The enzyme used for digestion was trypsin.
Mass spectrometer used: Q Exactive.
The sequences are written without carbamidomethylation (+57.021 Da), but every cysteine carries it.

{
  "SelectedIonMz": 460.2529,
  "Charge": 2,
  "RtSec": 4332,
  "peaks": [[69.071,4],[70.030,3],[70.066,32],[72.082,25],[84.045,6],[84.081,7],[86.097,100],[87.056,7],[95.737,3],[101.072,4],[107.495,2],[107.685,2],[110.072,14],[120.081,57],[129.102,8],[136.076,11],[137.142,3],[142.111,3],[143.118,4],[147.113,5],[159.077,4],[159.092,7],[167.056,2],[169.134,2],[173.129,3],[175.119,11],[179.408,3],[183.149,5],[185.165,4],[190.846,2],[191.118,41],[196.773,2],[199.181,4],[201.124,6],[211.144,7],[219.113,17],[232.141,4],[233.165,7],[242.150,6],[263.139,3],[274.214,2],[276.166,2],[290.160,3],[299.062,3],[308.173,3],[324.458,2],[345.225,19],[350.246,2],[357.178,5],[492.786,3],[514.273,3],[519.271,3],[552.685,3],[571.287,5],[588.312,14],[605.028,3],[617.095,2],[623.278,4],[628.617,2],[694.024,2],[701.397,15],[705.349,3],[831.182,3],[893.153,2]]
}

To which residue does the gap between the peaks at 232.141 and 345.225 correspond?
Gap of 113.084 observed, consistent with residue mass 113.084 for leucine or isoleucine (L/I).

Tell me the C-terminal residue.
Arginine (R).

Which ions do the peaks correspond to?
imm Q-17 84.05
imm L/I 86.10
imm Q 101.07
imm F 120.08
y1 175.12
a2 191.12
b2 219.11
y2 232.14
int. LQ 242.15
y3 345.23
int. LQD 357.18
y5-17 571.29
y5 588.31
y6 701.40

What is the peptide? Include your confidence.
AFLQDLGR (0.98)